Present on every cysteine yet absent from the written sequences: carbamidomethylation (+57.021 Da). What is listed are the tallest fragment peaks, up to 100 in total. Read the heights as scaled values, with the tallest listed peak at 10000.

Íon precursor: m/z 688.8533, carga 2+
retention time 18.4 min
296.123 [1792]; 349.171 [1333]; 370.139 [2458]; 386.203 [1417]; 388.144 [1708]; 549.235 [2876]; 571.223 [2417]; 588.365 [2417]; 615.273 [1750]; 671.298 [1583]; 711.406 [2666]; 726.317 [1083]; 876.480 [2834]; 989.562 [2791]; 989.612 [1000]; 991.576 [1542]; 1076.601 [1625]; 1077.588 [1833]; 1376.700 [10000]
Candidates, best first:
#1 NDASLNATLKSDK (0.90)
Calculated monoisotopic mass: 1375.6943 Da | Matched intensity: 57% | Cleavages seen: 5 of 12 | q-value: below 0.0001 | Order not fixed by the main ion series: N1-A3, A7-K10, S11-K13
Assignments: y3 at 349.171; b4-H2O at 370.139; int ASLN at 386.203; b4 at 388.144; b6 at 615.273; y8 at 876.480; y9 at 989.562; y10 at 1076.601; parent at 1376.700

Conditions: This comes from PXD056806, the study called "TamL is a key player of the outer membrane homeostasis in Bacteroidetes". Sample from Flavobacterium johnsoniae. Recorded for this sample: medium: CYE medium. The proteins were cleaved with trypsin. Tandem mass spectra were obtained on timsTOF Pro.